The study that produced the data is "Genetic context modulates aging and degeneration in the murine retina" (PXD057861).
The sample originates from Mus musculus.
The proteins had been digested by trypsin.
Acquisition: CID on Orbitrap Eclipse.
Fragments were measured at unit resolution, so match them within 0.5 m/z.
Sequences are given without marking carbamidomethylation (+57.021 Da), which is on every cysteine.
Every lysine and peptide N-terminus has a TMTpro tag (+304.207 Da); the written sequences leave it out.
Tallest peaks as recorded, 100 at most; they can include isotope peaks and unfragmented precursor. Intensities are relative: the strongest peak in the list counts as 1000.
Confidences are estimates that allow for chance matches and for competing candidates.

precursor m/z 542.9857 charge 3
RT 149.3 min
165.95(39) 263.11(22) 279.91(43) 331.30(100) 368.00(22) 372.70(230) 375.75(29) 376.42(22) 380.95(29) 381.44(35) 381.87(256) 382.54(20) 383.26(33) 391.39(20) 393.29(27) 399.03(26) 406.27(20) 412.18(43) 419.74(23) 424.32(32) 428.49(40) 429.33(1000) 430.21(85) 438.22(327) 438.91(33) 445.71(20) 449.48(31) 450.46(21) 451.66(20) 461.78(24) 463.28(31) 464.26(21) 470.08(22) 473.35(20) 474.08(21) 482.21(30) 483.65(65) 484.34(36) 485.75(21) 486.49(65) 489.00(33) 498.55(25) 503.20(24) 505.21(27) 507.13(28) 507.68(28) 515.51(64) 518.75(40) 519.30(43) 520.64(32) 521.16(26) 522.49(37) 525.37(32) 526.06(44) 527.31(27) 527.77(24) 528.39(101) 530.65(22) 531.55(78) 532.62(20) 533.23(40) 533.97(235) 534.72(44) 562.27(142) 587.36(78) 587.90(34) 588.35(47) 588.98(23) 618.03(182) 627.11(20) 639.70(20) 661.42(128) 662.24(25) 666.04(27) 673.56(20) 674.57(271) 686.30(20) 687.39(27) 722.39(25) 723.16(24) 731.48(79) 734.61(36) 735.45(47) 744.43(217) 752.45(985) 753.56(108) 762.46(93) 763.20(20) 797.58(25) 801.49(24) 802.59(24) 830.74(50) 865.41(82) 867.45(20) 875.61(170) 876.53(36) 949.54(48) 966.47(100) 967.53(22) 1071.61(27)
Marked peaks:
331.30	b4 2+
381.87	b5 2+
393.29	y3
429.33	b6-H2O 2+
438.22	b6 2+
463.28	b2
562.27	b3
618.03	b9 2+
661.42	b4
662.24	b4 iso1
674.57	b10 2+
744.43	b5-H2O
752.45	y6
753.56	y6 iso1
762.46	b5
865.41	y7
875.61	b6
876.53	b6 iso1
966.47	y8
967.53	y8 iso1
1071.61	b8
Candidate: ASVVTLPVYLNF
Estimated confidence: 0.99
Also possible: none
Modified residues: only the fixed ones; Theoretical neutral mass: 1625.9353 Da; Mass error: -0.0 ppm; Intensity explained: 58%; Bonds covered: 8 of 11; Protein: Cytoplasmic dynein 1 heavy chain 1 (Dync1h1, Q9JHU4); Location: 4600-4611; Precursor neutral mass: 1625.935 Da